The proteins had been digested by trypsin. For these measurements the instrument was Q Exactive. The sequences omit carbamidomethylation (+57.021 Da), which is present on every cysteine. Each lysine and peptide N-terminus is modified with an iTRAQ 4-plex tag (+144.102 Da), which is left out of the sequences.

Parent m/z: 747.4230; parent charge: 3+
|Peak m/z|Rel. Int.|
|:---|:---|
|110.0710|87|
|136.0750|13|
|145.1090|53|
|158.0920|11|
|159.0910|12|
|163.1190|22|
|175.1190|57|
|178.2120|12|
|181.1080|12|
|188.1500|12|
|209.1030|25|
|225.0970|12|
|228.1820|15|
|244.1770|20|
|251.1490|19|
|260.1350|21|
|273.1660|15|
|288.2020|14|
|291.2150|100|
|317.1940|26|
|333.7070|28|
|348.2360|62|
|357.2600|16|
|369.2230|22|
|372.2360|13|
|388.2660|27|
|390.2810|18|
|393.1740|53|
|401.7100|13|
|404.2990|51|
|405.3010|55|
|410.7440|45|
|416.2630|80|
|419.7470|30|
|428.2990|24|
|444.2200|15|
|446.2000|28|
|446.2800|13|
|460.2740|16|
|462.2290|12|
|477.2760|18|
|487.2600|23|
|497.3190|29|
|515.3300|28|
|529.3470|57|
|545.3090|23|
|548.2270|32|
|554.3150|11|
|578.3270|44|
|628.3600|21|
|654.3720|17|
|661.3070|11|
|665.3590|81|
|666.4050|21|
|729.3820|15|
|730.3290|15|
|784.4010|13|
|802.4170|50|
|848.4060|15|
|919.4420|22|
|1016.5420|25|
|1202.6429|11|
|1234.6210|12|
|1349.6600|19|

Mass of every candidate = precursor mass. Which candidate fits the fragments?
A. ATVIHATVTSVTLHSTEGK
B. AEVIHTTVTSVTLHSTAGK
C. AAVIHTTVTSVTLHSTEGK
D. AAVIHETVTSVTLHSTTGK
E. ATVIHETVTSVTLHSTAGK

It's A: ATVIHATVTSVTLHSTEGK. Count the b and y ions that match: 16 for A, 2 for B, 11 for C, 2 for D and 7 for E.

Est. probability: 99%
Explained peaks: 110.07: H immonium; 145.11: cleaved tag; 181.11: int. HA-CO; 188.15: a1+; 209.10: int. HA; 225.10: int. HS; 251.15: int. IH; 291.22: y1+; 317.19: b2+; 333.71: b5++; 348.24: y2+; 369.22: b6++; 388.27: a3+; 401.71: y6++; 410.74: b7-H2O++; 416.26: b3+; 419.75: b7++; 460.27: b8-H2O++; 477.28: y3+; 529.35: b4+; 554.32: b10-H2O++; 578.33: y4+; 654.37: b12-H2O++; 665.36: y5+; 666.41: b5+; 784.40: y6-H2O+; 802.42: y6+; 1016.54: y8+; 1202.64: y10+